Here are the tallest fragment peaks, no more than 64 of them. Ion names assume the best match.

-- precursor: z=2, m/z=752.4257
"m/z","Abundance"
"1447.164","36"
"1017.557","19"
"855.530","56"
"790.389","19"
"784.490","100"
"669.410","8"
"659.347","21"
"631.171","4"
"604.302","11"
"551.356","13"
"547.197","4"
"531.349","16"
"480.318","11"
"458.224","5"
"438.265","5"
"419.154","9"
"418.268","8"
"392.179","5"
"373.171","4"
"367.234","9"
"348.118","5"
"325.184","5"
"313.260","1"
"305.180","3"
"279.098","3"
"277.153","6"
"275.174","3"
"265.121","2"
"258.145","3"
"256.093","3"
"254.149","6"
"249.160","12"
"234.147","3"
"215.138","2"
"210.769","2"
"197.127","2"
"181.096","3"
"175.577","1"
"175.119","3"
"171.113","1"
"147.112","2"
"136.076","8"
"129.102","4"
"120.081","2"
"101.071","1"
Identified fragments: y1-H2O+ at 129.102 | immonium Y at 136.076 | y1+ at 147.112 | int AV at 171.113 | y2+ at 234.147 | a2+ at 249.160 | int PGV at 254.149 | int SAV at 258.145 | b2+ at 277.153 | int YD at 279.098 | y3+ at 305.180 | int VAPG at 325.184 | int PGVL at 367.234 | int DSAV at 373.171 | b3+ at 392.179 | y4+ at 418.268 | int PGVLL at 480.318 | y5+ at 531.349 | int PGVLLA at 551.356 | y8+ at 784.490 | y9+ at 855.530
Match: LYDSAVAPGVLLASK
Est. probability: 0.99
Other possibilities: -
Matched intensity: 62%; Bonds covered: 9 of 14; Protein match: Tyrosine-protein kinase ephrin type A/B receptor-like domain-containing protein (CHLRE_16g650600v5, A8J9H7); Position in protein: 131-145

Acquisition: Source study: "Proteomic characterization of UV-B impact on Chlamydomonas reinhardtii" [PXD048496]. Taxon: Chlamydomonas reinhardtii. Sample conditions: material: cells, membrane-enriched pellet; treatment: control (UV-B blocked); time: 16 h; medium: High Salt Medium. Enzymatic digestion was performed using trypsin. Mass spectrometer used: Q Exactive HF.